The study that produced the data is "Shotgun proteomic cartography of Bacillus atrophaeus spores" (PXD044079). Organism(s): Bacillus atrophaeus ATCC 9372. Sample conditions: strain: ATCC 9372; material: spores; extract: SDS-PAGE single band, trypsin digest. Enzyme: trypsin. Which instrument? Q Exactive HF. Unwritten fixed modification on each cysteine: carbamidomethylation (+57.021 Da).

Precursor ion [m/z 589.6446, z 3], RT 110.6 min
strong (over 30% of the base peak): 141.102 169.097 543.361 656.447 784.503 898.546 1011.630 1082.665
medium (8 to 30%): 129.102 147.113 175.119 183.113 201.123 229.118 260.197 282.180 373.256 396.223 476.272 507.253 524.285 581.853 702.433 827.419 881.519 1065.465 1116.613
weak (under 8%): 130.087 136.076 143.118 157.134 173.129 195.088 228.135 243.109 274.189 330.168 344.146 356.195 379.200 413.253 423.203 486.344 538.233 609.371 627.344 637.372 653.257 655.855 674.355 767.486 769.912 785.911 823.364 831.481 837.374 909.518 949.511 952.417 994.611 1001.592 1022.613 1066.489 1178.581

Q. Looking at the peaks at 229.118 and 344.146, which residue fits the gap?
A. The difference is 115.028, which corresponds to aspartate (D), residue mass 115.027.

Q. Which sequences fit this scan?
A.
  LDDIGHN[Deamidated]GLELISEIK [firm, 99%]

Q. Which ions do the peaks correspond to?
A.
147.113: y(1)
260.197: y(2)
476.272: y(4)
702.433: y(6)
831.481: y(7)
1001.592: y(9)
1116.613: y(10)
627.344: y(11)^2+
655.855: y(12)^2+
769.912: y(14)^2+
827.419: y(15)^2+
229.118: b(2)
344.146: b(3)
823.364: b(8)
1065.465: b(10)
1178.581: b(11)
129.102: y(1)-18
130.087: y(1)-17
201.123: a(2)

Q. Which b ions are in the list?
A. b2, b3, b8, b10 and b11.

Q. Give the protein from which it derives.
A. Probable transaldolase (tal, A0ABM5M2D4), residues 134 to 149.

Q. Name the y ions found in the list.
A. y1, y2, y4, y6, y7, y9, y10, y11, y12, y14 and y15.